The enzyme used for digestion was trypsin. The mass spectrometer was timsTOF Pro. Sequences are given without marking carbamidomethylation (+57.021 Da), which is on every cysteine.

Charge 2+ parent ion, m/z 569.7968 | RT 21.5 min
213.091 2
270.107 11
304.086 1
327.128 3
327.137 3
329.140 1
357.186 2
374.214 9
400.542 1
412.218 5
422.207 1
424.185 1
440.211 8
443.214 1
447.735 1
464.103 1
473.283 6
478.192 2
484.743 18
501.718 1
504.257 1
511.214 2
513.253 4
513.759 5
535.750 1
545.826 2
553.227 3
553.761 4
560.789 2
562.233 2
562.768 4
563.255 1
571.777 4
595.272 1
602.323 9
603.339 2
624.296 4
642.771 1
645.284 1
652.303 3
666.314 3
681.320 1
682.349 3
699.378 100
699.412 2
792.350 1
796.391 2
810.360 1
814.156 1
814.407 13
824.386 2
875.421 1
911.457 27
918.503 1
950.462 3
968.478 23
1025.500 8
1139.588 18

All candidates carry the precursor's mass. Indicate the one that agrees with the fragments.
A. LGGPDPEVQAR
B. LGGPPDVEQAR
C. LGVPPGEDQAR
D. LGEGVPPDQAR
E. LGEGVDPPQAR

A, that is, LGGPDPEVQAR.

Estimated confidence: confident, 99%
Labelled peaks:
int GPD 270.107
int GGPD 327.128
y3-NH3 357.186
y3 374.214
a5 412.218
b5-H2O 422.207
b5 440.211
y4 473.283
y9 2+ 484.743
y10 2+ 513.253
y10 2+ isotope 513.759
precursor-H2O 2+ 560.789
y5 602.323
b7 666.314
y6-NH3 682.349
y6 699.378
y7-H2O 796.391
y7 814.407
b9-H2O 875.421
y8 911.457
y9-H2O 950.462
y9 968.478
y10 1025.500